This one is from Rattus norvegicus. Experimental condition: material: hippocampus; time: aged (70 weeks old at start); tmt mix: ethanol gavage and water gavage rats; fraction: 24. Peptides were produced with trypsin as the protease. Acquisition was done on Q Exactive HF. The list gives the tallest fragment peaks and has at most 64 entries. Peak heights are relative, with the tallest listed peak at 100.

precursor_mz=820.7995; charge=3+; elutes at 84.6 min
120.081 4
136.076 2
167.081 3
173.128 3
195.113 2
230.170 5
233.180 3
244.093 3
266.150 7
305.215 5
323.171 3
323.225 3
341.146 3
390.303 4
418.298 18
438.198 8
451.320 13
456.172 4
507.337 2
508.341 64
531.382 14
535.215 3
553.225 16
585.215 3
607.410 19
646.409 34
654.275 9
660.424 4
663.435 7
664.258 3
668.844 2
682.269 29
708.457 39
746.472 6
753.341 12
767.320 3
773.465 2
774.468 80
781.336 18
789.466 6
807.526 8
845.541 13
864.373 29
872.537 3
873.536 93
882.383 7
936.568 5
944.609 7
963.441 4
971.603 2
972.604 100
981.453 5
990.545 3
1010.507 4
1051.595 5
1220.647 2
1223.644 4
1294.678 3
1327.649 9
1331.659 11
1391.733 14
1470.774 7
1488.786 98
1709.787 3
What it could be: {"(+304.21)-LLDQVVPPAGDDEVTVGK(+304.21)": 0.99}
Elemental formula: C97[13C]14H184N22[15N]4O35; Mass error: -0.1 ppm; Intensity explained: 77%; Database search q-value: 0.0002; Observed mass: 2459.377 Da; Residues the ladder does not order: G10-D11
Labelled peaks: 451.32 y_1, 508.34 y_2, 607.41 y_3, 708.46 y_4, 807.53 y_5, 936.57 y_6, 1051.60 y_7, 1223.64 y_9, 1294.68 y_10, 1391.73 y_11, 1488.79 y_12, 418.30 b_1, 531.38 b_2, 646.41 b_3, 774.47 b_4, 873.54 b_5, 972.60 b_6, 1470.77 y_12-H2O, 390.30 a_1, 746.47 a_4, 845.54 a_5, 944.61 a_6, 195.11 int. PP, 244.09 int. DQ, 266.15 int. PPA, 323.17 int. PPAG, 341.15 int. PAGD, 438.20 int. PPAGD, 456.17 int. PAGDD, 553.23 int. PPAGDD, 585.22 int. PAGDDE, 305.22 tag ion